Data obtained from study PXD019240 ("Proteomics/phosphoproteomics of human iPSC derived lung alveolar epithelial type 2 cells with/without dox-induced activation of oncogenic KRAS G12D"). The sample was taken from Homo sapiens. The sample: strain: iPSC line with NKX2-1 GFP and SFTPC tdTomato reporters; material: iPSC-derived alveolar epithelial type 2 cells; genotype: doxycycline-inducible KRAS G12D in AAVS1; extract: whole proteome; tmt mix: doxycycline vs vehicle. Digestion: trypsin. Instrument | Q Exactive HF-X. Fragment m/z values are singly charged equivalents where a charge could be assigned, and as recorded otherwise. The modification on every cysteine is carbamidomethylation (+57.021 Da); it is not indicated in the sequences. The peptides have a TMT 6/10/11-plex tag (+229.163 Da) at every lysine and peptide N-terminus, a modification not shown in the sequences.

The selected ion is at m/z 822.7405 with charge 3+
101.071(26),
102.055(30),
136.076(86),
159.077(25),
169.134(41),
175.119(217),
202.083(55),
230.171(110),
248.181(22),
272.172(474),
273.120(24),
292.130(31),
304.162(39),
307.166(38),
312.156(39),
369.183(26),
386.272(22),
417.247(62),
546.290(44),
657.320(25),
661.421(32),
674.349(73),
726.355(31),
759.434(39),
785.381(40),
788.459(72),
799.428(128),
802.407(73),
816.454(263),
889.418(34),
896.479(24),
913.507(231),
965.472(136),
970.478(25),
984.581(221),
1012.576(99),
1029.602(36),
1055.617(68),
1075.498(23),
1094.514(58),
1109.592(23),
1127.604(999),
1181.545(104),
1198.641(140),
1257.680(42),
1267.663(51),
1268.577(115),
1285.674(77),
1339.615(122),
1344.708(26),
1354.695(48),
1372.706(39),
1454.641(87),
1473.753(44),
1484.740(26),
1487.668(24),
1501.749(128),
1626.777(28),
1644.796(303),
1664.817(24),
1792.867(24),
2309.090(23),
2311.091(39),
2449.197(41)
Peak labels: b9 at 1127.60, b6 at 816.45, b7 at 913.51, a8 at 984.58, y1 at 175.12, b10 at 1198.64, y7 at 965.47, b6-NH3 at 799.43, b13 at 1501.75, y11 at 1339.62, y10 at 1268.58, cleaved tag at 230.17, y9 at 1181.55, b8 at 1012.58, y12 at 1454.64, imm(Y) at 136.08, b11 at 1285.67, y6 at 802.41, y5 at 674.35, a6 at 788.46, y3 at 417.25, y8 at 1094.51, SGG internal at 202.08, b11-H2O at 1267.66, b12-H2O at 1354.70, a13 at 1473.75, y4 at 546.29, a11 at 1257.68, y6-NH3 at 785.38, y2 at 304.16, b12 at 1372.71, PVD internal at 312.16, b5 at 759.43, YQ internal at 292.13, imm(E) at 102.06, a12 at 1344.71, imm(Q) at 101.07, y5-NH3 at 657.32, AS internal at 159.08, b15 at 1792.87, b7-NH3 at 896.48, b14 at 1664.82, b9-H2O at 1109.59, b1 at 386.27
Likeliest peptide: RQTSGGPVDASSEYQQELER [0.99]
Modified residues: only the fixed ones
Chemical formula: C99[13C]4H165N30[15N]O39
Explained intensity: 76%
Backbone bonds with an ion: 16 of 19
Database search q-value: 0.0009
From protein: ATP synthase peripheral stalk subunit F6, mitochondrial (ATP5PF, P18859)
Location: 54-73
Taxon: Homo sapiens
Order taken from the database: Q2-G5